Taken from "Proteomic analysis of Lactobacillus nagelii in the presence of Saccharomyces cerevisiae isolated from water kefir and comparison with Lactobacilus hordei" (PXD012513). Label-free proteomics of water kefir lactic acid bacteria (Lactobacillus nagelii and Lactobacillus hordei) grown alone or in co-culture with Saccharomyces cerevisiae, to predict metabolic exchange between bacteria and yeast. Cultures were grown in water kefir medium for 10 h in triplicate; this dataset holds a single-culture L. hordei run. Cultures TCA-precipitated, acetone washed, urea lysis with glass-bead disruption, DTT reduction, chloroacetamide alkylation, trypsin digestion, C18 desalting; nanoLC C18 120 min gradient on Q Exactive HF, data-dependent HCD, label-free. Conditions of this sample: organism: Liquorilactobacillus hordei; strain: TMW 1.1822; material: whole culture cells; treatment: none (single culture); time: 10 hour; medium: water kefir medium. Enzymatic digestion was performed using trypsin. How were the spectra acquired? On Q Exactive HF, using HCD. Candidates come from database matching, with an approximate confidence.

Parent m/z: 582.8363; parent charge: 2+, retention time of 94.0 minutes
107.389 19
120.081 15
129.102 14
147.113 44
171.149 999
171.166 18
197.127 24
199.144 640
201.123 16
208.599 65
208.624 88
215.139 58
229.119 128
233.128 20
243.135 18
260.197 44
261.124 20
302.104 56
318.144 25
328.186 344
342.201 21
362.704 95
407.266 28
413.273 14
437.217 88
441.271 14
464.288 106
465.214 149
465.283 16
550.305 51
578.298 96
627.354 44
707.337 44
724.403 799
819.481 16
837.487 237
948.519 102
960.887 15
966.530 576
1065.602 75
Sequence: VVELPYGFIK [0.99]
Modifications: none
Error: -0.9 ppm
Bond coverage: 9 of 9
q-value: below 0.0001
Protein match: Catabolite control protein A (BSQ49_08320, A0A3Q8CM99)
Location: 319-328
Organism: Liquorilactobacillus hordei
Order not fixed by the main ion series: none
Marked peaks: 147.113 = y(1), 260.197 = y(2), 407.266 = y(3), 464.288 = y(4), 627.354 = y(5), 724.403 = y(6), 362.704 = y(6)++, 837.487 = y(7), 966.530 = y(8), 1065.602 = y(9), 199.144 = b(2), 328.186 = b(3), 441.271 = b(4), 129.102 = y(1)-H2O, 948.519 = y(8)-H2O, 171.149 = a(2), 413.273 = a(4), 201.123 = internal VE-CO, 215.139 = internal EL-CO, 229.119 = internal VE, 233.128 = internal PY-CO, 243.135 = internal EL, 261.124 = internal PY, 318.144 = internal PYG, 342.201 = internal VEL, 465.214 = internal PYGF, 578.298 = internal PYGFI, 120.081 = Imm-F